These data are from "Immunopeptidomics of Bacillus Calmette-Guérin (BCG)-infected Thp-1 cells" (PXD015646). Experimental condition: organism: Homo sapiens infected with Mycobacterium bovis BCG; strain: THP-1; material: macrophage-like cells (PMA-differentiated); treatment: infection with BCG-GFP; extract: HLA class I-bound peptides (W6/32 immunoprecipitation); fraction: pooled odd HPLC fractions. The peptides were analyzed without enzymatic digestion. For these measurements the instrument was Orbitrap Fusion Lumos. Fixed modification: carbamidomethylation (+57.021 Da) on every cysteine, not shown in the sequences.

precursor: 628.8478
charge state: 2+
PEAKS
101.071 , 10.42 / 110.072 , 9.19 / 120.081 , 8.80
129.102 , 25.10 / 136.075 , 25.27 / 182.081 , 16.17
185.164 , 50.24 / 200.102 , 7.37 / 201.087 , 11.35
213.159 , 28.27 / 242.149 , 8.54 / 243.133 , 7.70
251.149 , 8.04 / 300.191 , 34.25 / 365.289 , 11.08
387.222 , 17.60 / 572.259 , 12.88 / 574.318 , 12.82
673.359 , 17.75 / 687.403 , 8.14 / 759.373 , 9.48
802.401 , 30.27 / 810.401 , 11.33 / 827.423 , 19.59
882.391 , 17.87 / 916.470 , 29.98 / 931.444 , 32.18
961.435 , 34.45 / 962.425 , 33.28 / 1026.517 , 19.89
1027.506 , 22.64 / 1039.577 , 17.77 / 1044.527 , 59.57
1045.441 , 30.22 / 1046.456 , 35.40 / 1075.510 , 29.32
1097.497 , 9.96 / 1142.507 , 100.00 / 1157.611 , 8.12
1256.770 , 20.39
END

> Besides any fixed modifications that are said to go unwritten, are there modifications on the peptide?
No, none.

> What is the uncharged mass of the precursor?
1255.681 Da, which is the difference m/z − 1.00728 multiplied by 2.

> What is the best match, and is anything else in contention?
VLQDNLDKLQA - 99%

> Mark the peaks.
m/z 1044.527: y9
m/z 185.164: a2
m/z 916.470: y8
m/z 213.159: b2
m/z 1027.506: y9-NH3
m/z 1026.517: y9-H2O
m/z 1039.577: b9
m/z 574.318: y5
m/z 201.087: y2-NH3
m/z 101.071: imm. Q
m/z 687.403: y6
m/z 1157.611: y10
m/z 200.102: y2-H2O

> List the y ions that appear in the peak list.
y5, y6, y8, y9 and y10.

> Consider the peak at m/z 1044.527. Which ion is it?
What appears at m/z 1044.527 is y9, namely the last 9 residues (QDNLDKLQA), charge 1+.

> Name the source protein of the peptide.
Mitochondrial inner membrane m-AAA protease component paraplegin (SPG7, Q9UQ90, Homo sapiens), residues 717 to 727.